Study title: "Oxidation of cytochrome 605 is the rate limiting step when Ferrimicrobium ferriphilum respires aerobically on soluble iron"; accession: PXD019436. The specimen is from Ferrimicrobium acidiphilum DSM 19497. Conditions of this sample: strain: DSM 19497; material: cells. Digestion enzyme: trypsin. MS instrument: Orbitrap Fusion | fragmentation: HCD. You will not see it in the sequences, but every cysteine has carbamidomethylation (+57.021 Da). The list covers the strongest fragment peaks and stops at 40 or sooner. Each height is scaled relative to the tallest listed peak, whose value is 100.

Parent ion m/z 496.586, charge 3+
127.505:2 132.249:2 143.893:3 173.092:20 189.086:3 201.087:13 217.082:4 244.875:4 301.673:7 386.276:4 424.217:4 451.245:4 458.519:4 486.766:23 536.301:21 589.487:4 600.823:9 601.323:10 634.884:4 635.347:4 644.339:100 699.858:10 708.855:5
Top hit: AESEVAALDREAAR
Certainty: 0.99
Other candidates: none found
Formula: C60H102N20O24; Calculated monoisotopic mass: 1486.7376 Da; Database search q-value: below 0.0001; From protein: Transcription termination/antitermination protein NusA (nusA, A0A0D8FWS4); Measured neutral mass: 1486.736 Da
Peaks accounted for:
644.34  y12^2
486.77  y9^2
536.30  y10^2
173.09  a2
201.09  b2
601.32  y11^2 isotope
699.86  y13-H2O^2
600.82  y11^2
301.67  y5^2
708.86  y13^2
451.25  y8^2
217.08  int ES
189.09  int ES-CO